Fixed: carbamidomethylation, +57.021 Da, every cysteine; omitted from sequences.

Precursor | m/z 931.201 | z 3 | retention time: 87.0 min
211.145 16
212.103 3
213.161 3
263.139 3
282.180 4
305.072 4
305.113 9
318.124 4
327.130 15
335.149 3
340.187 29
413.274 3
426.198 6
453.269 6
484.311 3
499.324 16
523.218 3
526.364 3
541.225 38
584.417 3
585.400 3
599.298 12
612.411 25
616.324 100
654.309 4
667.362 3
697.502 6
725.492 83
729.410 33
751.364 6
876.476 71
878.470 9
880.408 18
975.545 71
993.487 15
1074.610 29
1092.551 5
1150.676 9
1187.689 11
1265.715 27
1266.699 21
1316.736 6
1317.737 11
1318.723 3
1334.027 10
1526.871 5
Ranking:
- KASLVLIPNDVDPIELVVFLPALCR - secure, 99%
Calculated mass: 2790.5718 Da
Source protein: 60S ribosomal protein L8 (SMACR_03419, A0A8S8ZCL8)
Location: 150-174
Matched peaks: 211.145: internal-IP, 212.103: internal-PN, 213.161: internal-LV, 282.180: internal-LPA, 318.124: y2-NH3, 327.130: internal-PND, 335.149: y2, 340.187: internal-PIE, 413.274: internal-SLVL, 426.198: internal-PNDV, 453.269: internal-PIEL, 499.324: b5, 541.225: internal-PNDVD, 584.417: a6, 599.298: y5-NH3, 612.411: b6, 616.324: y5, 697.502: a7, 725.492: b7, 729.410: y6, 876.476: y7, 975.545: y8, 1074.610: y9, 1150.676: b11, 1187.689: y10, 1265.715: b12, 1316.736: y11, 1526.871: y13

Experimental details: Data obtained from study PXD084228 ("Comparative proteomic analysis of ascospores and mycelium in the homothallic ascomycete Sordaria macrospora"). Derived from Sordaria macrospora. The sample: genotype: wild type; medium: SWG medium. Proteins were digested with trypsin. The fragmentation method was HCD, and the measurements were made on Q Exactive HF.